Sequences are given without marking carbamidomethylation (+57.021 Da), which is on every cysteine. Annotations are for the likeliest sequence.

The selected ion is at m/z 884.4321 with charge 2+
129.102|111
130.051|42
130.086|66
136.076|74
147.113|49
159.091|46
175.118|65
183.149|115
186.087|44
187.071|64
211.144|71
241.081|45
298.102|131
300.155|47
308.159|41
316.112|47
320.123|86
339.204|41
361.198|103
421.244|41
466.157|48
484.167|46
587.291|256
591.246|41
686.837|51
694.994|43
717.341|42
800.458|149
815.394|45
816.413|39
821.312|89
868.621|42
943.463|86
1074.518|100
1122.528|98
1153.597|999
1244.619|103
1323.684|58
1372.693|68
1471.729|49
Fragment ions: 175.12: y1, 361.20: y2, 587.29: y4, 815.39: y6, 943.46: y7, 1153.60: y9, 187.07: b2, 316.11: b3, 298.10: b3-18, 484.17: b5-18, 183.15: internal LP-28, 211.14: internal LP, 300.16: internal EGL, 339.20: internal PLQ, 159.09: imm. W
Peptide call: EGEEGLPLQVEPEWR 99%
Modifications: none; Elemental formula: C78H118N20O27; Calculated monoisotopic mass: 1766.8475 Da; Matched intensity: 57%; Cleavages seen: 8 of 14; From protein: RNA helicase (Mov10, A6K3P8); Position in protein: 987-1001; Taxon: Rattus norvegicus

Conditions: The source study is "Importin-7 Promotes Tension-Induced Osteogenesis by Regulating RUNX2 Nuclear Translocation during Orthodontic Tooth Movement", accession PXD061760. The sample was sourced from Rattus norvegicus. The sample: material: bone marrow mesenchymal stem cells (lysate); pull-down: anti-IPO7 antibody; extract: immunoprecipitate. Protease: trypsin. Note that the instrument was Q Exactive. Fragments with a clear isotope pattern were recalculated as singly charged ions.